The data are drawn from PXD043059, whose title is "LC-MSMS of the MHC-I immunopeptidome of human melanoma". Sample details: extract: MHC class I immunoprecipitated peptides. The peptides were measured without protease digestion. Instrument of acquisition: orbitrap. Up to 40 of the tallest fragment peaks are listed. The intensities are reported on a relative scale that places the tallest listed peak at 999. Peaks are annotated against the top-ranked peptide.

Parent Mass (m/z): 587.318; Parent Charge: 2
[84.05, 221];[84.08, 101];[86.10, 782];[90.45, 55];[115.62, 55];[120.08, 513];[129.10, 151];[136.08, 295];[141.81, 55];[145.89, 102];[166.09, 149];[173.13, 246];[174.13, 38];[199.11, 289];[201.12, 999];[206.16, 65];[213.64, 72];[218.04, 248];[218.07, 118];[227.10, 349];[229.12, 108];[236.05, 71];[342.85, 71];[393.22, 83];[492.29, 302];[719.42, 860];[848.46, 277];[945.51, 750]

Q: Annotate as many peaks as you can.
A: 166.09 is y1 +F | 393.22 is y3 +RA | 492.29 is y4 +V | 719.42 is y6 +NL | 848.46 is y7 +E | 945.51 is y8 +P | 229.12 is b2 +DL | 201.12 is a2 | 199.11 is int PE-CO | 227.10 is int PE | 84.05 is imm(E-H2O) | 86.10 is imm(L/I) | 120.08 is imm(F)

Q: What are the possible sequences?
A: DLPENLVRAF
Posterior probability: 0.99
Competing matches: nothing close

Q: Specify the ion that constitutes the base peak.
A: m/z 201.12 corresponds to a2, i.e. the first 2 residues (DL), charge 1+, minus CO.

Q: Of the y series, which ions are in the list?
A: y1, y3, y4, y6, y7 and y8.

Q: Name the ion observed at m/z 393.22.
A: The m/z 393.22 peak is y3, meaning the last 3 residues (RAF), charge 1+.

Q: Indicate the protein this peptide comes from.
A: Phosphoribosylformylglycinamidine synthase (PFAS, O15067), residues 883 to 892.